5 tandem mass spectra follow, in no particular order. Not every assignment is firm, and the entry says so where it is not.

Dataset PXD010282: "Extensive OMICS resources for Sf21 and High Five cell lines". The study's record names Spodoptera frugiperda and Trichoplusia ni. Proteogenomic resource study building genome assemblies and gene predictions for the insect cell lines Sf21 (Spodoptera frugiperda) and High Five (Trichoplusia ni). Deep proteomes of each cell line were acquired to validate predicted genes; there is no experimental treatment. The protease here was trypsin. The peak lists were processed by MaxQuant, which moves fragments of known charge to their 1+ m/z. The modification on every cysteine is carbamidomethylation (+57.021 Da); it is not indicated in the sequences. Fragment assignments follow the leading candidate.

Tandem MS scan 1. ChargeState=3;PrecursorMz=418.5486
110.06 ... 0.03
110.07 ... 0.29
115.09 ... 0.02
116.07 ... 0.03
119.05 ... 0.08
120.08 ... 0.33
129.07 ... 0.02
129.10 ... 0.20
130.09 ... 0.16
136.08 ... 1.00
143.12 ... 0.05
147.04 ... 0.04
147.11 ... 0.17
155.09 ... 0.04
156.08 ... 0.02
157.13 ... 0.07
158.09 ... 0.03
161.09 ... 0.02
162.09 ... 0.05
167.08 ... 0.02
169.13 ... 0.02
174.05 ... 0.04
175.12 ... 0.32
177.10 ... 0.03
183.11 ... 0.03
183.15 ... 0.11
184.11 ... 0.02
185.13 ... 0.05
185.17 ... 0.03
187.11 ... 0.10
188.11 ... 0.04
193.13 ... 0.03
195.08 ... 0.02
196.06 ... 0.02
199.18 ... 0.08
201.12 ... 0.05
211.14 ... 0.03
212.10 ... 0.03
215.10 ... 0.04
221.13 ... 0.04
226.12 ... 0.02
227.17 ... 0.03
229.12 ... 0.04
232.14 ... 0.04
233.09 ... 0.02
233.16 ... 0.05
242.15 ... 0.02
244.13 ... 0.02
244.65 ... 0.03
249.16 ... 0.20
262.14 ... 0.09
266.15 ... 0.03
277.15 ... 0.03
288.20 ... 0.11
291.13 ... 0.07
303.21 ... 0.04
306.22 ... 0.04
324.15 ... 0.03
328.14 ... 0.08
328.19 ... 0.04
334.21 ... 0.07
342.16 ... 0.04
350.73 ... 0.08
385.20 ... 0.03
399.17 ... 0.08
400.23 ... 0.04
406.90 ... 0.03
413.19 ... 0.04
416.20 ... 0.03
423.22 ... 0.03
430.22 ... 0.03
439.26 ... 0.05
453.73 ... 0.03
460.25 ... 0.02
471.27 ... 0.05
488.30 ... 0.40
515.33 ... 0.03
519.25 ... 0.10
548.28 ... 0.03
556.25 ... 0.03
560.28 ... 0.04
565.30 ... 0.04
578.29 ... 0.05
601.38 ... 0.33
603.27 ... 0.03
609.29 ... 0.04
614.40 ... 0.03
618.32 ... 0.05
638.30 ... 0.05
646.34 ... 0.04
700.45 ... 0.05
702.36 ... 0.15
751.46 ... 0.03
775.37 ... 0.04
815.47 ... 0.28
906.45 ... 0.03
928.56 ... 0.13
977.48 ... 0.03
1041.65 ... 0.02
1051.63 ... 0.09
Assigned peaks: {"147.11": "y1 +K", "262.14": "y2 +D", "565.30": "y4 +W[+3.9949]L", "702.36": "y5 +H", "906.45": "y7 +GF", "453.73": "y7²⁺", "977.48": "y8 +A", "277.15": "b2 +YL", "129.10": "y1-H2O", "130.09": "y1-NH3", "244.13": "y2-H2O", "249.16": "a2", "242.15": "internal LAG", "342.16": "internal GFH", "413.19": "internal AGFH", "556.25": "internal HW[+3.9949]LD", "110.07": "immonium H", "120.08": "immonium F", "136.08": "immonium Y"}
Best match: YLAGFHW[+3.9949]LDK
Reliability: 0.75

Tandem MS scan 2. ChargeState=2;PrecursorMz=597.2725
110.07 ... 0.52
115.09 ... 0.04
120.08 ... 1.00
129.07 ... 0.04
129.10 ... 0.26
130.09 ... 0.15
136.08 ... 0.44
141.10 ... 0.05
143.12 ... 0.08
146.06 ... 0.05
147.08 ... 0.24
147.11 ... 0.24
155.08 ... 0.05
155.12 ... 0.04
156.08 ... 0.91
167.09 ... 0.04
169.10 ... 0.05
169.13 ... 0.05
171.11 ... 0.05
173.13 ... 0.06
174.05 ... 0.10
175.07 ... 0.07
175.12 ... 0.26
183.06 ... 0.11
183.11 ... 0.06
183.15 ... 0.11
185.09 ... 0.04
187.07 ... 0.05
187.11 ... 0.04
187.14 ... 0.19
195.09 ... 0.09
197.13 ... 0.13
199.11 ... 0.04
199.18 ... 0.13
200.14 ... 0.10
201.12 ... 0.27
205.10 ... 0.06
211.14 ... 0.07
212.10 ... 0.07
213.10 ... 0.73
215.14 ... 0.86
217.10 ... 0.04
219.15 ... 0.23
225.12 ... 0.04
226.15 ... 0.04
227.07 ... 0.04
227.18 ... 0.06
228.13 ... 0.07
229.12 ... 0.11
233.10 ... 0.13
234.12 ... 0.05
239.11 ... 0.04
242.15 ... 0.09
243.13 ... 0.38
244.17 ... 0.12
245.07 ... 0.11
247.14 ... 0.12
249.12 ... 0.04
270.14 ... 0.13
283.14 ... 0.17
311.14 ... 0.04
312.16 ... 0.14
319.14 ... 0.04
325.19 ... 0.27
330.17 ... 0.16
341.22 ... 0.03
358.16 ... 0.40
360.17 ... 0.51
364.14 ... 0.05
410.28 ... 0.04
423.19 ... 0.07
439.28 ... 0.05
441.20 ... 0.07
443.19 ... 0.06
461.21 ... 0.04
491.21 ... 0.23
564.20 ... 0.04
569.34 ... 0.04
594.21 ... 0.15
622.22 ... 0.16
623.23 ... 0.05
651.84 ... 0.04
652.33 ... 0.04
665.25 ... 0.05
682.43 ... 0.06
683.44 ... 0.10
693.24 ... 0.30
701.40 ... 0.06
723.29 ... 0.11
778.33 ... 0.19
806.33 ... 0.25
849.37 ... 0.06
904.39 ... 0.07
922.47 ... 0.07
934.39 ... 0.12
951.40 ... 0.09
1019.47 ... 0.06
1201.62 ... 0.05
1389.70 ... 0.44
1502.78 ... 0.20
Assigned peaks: {"156.08": "y1 +H", "213.10": "y2 +G", "360.17": "y3 +F", "491.21": "y4 +M", "723.29": "y6 +TM", "951.40": "y8 +DL", "243.13": "b2 +IE", "358.16": "b3 +D", "195.09": "y2-H2O", "225.12": "b2-H2O", "215.14": "a2", "330.17": "a3", "364.14": "internal TMM", "461.21": "internal DLTM", "110.07": "immonium H", "120.08": "immonium F"}
Best match: IEDLTMMFGH
Reliability: 0.99
Monoisotopic mass: 1192.5257 Da; Bond coverage: 7 of 9; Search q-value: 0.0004; Order not fixed by the main ion series: I1-E2, T5-M6

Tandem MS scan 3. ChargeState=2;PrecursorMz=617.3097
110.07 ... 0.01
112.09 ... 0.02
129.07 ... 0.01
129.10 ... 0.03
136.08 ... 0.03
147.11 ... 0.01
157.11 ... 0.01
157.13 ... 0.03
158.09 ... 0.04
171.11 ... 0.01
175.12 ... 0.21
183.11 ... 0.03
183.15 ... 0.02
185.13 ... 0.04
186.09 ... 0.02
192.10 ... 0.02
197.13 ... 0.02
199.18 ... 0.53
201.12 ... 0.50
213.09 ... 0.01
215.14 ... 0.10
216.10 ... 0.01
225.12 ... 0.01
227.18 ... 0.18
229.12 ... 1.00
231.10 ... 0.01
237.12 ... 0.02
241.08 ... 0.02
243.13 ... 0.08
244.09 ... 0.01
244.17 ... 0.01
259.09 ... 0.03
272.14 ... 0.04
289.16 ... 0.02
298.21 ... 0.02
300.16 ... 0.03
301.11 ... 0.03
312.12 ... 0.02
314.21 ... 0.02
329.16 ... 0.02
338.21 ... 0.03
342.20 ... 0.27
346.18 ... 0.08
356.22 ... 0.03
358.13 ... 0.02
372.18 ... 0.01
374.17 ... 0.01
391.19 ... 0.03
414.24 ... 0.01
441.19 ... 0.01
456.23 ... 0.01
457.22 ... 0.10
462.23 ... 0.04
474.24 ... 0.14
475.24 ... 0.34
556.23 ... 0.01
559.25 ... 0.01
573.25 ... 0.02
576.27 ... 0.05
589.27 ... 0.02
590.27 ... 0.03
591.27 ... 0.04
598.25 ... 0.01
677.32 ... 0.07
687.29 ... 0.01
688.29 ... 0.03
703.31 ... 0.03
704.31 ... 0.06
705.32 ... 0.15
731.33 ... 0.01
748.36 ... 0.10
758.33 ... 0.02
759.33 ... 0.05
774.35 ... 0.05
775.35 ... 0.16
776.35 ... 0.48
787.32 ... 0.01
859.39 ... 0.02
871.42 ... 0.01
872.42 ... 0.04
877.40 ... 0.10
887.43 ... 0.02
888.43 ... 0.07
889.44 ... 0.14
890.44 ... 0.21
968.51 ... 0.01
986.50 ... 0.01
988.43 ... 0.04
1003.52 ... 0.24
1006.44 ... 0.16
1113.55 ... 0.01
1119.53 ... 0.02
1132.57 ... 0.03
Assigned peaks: {"175.12": "y1 +R", "391.19": "y3 +SE", "462.23": "y4 +A", "576.27": "y5 +N", "677.32": "y6 +T", "748.36": "y7 +A", "877.40": "y8 +E", "1006.44": "y9 +E", "1119.53": "y10 +L", "227.18": "b2 +LL", "356.22": "b3 +E", "157.11": "y1-H2O", "158.09": "y1-NH3", "374.17": "y3-NH3", "559.25": "y5-NH3", "731.33": "y7-NH3", "859.39": "y8-H2O", "988.43": "y9-H2O", "338.21": "b3-H2O", "199.18": "a2", "372.18": "internal LEE", "112.09": "immonium R-NH3"}
Best match: LLEEATNASER as its M+1 isotope
Reliability: 0.99
Monoisotopic mass: 1231.6044 Da; Bond coverage: 9 of 10; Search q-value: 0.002; Order not fixed by the main ion series: S9-E10

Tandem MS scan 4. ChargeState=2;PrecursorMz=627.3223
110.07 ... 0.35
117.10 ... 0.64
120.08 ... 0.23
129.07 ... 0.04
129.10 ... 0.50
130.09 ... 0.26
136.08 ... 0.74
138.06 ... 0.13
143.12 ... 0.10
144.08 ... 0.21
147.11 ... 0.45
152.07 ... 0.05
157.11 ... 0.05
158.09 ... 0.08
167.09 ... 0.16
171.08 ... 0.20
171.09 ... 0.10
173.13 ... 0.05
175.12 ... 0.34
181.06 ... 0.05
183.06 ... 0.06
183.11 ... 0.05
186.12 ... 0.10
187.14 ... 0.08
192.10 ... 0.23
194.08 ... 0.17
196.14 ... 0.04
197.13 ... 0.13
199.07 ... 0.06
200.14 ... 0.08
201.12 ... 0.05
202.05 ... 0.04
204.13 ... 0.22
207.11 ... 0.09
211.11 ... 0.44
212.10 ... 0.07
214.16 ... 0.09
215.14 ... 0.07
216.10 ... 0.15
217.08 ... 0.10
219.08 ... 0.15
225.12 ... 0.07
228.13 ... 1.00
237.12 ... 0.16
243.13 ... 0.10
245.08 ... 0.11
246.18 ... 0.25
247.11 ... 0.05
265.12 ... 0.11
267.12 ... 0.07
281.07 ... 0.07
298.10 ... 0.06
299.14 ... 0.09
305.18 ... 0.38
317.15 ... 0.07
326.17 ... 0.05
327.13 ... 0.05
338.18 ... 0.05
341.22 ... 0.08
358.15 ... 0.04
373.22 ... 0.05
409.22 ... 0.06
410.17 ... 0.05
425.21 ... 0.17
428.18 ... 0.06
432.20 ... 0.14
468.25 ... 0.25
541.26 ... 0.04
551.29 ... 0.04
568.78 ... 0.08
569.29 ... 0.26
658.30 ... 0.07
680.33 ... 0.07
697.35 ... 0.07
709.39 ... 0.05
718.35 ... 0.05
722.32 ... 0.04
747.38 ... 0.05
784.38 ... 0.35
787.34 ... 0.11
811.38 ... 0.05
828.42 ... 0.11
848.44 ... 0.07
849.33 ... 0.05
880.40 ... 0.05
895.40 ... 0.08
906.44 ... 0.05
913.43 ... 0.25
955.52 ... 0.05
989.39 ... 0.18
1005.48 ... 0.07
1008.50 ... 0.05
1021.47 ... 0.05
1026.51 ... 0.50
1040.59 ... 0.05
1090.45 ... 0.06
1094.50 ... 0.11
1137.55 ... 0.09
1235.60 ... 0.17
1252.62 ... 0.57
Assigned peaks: {"147.11": "y1 +K", "204.13": "y2 +G", "305.18": "y3 +T", "468.25": "y4 +Y", "569.29": "y5 +T", "697.35": "y6 +Q", "784.38": "y7 +S", "913.43": "y8 +E", "1026.51": "y9 +L", "228.13": "b2 +VQ", "341.22": "b3 +L", "129.10": "y1-H2O", "130.09": "y1-NH3", "186.12": "y2-H2O", "680.33": "y6-NH3", "1008.50": "y9-H2O", "1137.55": "y10-NH3", "568.78": "y10-H2O²⁺", "211.11": "b2-NH3", "200.14": "a2", "299.14": "internal SQT-H2O", "317.15": "internal SQT", "136.08": "immonium Y"}
Best match: VQLESQTYTGK
Reliability: 0.99
Monoisotopic mass: 1252.6299 Da; Bond coverage: 9 of 10; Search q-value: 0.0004; Order not fixed by the main ion series: V1-Q2

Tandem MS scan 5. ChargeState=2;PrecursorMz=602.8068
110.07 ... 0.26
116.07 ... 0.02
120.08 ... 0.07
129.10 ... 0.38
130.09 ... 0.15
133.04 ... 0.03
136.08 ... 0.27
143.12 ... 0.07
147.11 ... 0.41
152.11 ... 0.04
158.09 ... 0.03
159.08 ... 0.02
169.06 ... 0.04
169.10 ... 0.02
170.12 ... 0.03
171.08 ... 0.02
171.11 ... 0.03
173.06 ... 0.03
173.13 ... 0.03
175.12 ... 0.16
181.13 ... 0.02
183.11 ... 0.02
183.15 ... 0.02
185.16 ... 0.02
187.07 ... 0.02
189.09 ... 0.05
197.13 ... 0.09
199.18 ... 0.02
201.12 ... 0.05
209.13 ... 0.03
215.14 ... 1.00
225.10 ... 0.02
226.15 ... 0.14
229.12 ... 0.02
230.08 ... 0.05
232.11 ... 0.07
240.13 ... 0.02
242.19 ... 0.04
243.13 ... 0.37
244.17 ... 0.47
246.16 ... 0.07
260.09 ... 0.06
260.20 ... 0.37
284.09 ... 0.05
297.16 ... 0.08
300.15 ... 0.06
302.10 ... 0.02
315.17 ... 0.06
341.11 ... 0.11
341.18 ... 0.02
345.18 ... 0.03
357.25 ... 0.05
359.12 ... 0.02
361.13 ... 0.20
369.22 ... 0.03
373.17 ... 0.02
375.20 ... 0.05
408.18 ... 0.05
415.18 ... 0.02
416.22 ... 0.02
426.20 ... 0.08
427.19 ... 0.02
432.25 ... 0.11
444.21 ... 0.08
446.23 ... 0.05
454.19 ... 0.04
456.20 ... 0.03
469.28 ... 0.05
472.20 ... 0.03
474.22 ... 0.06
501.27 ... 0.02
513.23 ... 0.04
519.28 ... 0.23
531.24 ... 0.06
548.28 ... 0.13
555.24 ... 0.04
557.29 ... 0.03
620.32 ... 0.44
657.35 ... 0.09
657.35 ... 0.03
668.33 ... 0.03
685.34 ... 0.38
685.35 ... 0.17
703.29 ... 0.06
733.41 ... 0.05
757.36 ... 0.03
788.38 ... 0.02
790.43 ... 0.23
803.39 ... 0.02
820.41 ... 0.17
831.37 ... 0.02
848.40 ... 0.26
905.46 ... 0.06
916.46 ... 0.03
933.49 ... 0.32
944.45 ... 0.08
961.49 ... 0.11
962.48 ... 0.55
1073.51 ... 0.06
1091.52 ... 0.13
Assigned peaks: {"147.11": "y1 +K", "260.20": "y2 +I", "432.25": "y4 +GD", "519.28": "y5 +S", "620.32": "y6 +T", "733.41": "y7 +I", "790.43": "y8 +G", "905.46": "y9 +N[+0.9840]", "962.48": "y10 +G", "1091.52": "y11 +E", "243.13": "b2 +LE", "300.15": "b3 +G", "415.18": "b4 +N[+0.9840]", "472.20": "b5 +G", "129.10": "y1-H2O", "130.09": "y1-NH3", "242.19": "y2-H2O", "501.27": "y5-H2O", "1073.51": "y11-H2O", "454.19": "b5-H2O", "668.33": "b7-H2O", "215.14": "a2", "444.21": "a5", "143.12": "internal GI-CO", "159.08": "internal EG-CO", "169.06": "internal EG-H2O", "171.08": "internal TS-H2O", "171.11": "internal GI", "173.06": "internal GN[+0.9840]", "187.07": "internal EG", "189.09": "internal TS", "201.12": "internal DI-CO", "229.12": "internal DI", "230.08": "internal GN[+0.9840]G", "260.09": "internal SGD", "284.09": "internal EGN[+0.9840]-H2O", "302.10": "internal EGN[+0.9840]", "359.12": "internal EGN[+0.9840]G", "361.13": "internal TSGD", "373.17": "internal SGDI"}
Best match: LEGN[+0.9840]GITSGDIK
Reliability: 0.99
Monoisotopic mass: 1203.5983 Da; Bond coverage: 10 of 11; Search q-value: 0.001; Order not fixed by the main ion series: G9-D10